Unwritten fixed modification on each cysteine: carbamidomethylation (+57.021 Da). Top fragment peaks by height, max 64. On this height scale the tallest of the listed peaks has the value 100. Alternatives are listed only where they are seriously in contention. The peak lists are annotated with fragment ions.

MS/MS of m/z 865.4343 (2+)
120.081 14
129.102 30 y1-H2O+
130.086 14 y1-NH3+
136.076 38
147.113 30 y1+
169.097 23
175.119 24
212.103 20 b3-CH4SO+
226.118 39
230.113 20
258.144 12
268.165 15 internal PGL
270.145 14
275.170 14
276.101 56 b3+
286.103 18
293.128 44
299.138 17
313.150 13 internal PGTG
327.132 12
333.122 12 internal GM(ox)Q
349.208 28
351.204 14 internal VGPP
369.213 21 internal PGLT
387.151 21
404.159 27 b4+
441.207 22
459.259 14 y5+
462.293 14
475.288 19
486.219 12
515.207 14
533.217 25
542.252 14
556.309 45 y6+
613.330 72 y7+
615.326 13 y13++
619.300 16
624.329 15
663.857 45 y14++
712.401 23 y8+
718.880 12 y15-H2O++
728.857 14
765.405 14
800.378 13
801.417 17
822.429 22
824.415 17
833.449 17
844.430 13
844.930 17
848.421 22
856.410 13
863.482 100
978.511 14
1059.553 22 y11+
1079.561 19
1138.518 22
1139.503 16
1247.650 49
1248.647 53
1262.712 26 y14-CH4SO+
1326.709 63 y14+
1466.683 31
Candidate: AGM(ox)QPGLTM(ox)VVGPPGTGK (99%)
Elemental formula: C73H124N20O24S2
Theoretical neutral mass: 1728.8539 Da
Share of listed intensity explained: 38%
Cleavages seen: 9 of 17
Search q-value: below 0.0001
Organism: Homo sapiens
Precursor neutral mass: 1728.854 Da
Residues the ladder does not order: A1-M3, G6-L7, T8-V10, P14-G17

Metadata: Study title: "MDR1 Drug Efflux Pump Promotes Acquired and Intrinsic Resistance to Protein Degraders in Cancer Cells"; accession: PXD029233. Source species: Homo sapiens. Experimental condition: strain: SUM159; material: cancer cells; resistance: MZ1-resistant; extract: total proteome. Protease used: trypsin. Fragmentation type: HCD.